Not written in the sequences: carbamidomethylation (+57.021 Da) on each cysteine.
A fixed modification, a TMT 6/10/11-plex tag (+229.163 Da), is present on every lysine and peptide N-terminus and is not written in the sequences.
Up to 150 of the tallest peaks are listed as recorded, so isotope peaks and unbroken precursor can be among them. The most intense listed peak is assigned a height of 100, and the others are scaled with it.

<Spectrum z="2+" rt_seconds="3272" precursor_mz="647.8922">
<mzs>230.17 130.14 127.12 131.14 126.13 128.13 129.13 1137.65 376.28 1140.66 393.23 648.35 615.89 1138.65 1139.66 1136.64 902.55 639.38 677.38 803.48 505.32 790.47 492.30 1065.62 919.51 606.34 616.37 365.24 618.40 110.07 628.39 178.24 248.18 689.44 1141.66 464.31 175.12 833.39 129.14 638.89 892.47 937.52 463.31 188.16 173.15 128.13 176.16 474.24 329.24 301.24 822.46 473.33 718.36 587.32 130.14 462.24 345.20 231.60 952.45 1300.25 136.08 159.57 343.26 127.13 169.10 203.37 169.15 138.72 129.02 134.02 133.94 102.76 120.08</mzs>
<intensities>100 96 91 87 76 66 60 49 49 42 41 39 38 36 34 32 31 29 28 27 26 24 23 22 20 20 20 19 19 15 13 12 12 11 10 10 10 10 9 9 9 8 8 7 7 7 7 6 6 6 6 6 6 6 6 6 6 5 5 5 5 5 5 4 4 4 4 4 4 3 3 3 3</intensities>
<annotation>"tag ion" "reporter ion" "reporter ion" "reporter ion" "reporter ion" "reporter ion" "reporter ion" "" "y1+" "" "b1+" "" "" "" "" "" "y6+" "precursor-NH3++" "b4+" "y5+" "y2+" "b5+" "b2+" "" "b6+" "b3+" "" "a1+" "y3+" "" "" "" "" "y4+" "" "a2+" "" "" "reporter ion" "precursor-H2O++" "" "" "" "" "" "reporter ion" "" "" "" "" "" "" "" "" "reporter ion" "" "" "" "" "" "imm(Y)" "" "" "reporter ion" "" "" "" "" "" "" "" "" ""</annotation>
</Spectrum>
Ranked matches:
* YVNAIEK (confident, 99%)
Mods: only the fixed ones
Monoisotopic mass: 1293.7698 Da
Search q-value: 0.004
Protein's organism: Felis catus
Measured neutral mass: 1293.770 Da

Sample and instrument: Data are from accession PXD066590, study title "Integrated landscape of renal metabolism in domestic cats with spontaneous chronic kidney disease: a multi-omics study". The sample under study is from Felis catus. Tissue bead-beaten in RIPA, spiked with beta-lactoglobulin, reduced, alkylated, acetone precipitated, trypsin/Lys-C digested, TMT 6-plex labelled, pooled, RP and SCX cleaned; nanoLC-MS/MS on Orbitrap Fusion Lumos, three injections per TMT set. Recorded for this sample: material: kidney cortex. Proteolytic enzyme: trypsin. Instrument used: Orbitrap Fusion Lumos.